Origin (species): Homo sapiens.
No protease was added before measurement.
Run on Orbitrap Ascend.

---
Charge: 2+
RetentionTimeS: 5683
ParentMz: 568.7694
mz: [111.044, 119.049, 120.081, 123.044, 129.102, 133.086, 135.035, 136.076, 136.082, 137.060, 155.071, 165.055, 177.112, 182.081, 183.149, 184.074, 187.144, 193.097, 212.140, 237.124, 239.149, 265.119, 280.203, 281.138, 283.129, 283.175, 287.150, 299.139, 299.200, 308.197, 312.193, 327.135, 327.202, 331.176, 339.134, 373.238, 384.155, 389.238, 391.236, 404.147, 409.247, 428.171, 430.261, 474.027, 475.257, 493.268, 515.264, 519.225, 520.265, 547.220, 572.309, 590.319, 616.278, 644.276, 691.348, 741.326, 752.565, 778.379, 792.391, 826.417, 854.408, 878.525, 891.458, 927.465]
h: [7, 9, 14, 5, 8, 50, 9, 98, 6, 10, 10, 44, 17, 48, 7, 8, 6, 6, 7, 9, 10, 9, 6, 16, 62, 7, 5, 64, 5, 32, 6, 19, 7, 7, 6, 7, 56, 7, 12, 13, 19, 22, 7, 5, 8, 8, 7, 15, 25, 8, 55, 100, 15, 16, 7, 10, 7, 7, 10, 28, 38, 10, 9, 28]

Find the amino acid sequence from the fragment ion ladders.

From precursor m/z 568.7694 and charge 2+, the neutral mass comes to 1135.524 Da.

y ions, from the C-terminus, starting at water plus a proton (19.018):
y1 182.081: +163.063 = Y
y2 283.129: +101.048 = T
y4 493.268: +210.139 = a gap that fits L/I + P (order open)
y5 590.319: +97.051 = P
From the final y ion to the whole peptide (MH+): 546.21 = residues not identified by this step

b ladder (N-terminus first), start = proton (1.007):
b2 327.135: +326.128 = a mass that would fit Y + Y
b3 384.155: +57.020 = G
b4 547.220: +163.065 = Y
b5 644.276: +97.056 = P
b6 741.326: +97.050 = P
b7 854.408: +113.082 = L/I
Last b ion to whole peptide (MH+, less water): 264.11 = a gap that fits T + Y (order open)

Putting the steps together: [gap 326.128]GYPPLTY. This is not a full sequence. Leu and Ile weigh the same, so both are written L.

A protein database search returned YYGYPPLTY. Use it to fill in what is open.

YY accounts for the 326.128 gap (calc. 326.127).
The peptide's calculated mass is 1135.523 Da.

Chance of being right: 0.99
Peak identities: y1 182.08; y2 283.13; y4 493.27; y5 590.32; b2 327.14; b3 384.16; b4 547.22; b5 644.28; b6 741.33; b7 854.41; y2-H2O 265.12; y4-H2O 475.26; y5-H2O 572.31; y7-H2O 792.39; a2 299.14; a4 519.23; a5 616.28; a7 826.42; internal PPL 308.20; internal PLT 312.19; internal PPLT 409.25; imm(Y) 136.08